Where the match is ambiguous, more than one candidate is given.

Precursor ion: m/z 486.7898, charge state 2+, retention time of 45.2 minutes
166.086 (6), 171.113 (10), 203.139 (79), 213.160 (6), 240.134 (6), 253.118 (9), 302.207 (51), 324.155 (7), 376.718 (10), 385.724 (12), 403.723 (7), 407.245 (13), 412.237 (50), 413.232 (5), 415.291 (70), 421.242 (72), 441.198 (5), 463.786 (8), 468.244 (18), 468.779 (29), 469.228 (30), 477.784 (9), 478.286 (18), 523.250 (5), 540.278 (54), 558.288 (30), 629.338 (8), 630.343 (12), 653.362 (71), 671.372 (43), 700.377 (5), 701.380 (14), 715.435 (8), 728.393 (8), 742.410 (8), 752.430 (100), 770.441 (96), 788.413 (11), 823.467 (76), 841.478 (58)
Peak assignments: y2 203.139, y3 302.207, y4 415.291, y7 715.435, b5 558.288, b6 671.372, b7 770.441, b7^2 385.724, b8 841.478, b8^2 421.242, b2-18 240.134, b5-18 540.278, b6-18 653.362, b7-18 752.430, b7-18^2 376.718, b8-18 823.467, b8-18^2 412.237, prec-18^2 477.784, int(VA) 171.113, int(VI) 213.160
Putative IDs:
  EKSNVIVAL, 0.99
Calculated mass: 971.5651 Da
Intensity explained: 80%
Backbone bonds with an ion: 5 of 8
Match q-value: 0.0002
Protein: Sortilin-related receptor (SORL1, Q92673)
Residues: 112-120
Organism: Homo sapiens
Residues whose order the peaks leave open: E1-K2, S3-V5

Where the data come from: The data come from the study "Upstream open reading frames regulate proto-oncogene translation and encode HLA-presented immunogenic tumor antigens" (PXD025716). The sample analysed here came from Homo sapiens. The peptides went into the measurement without being digested by a protease. Fragmentation was done with CID.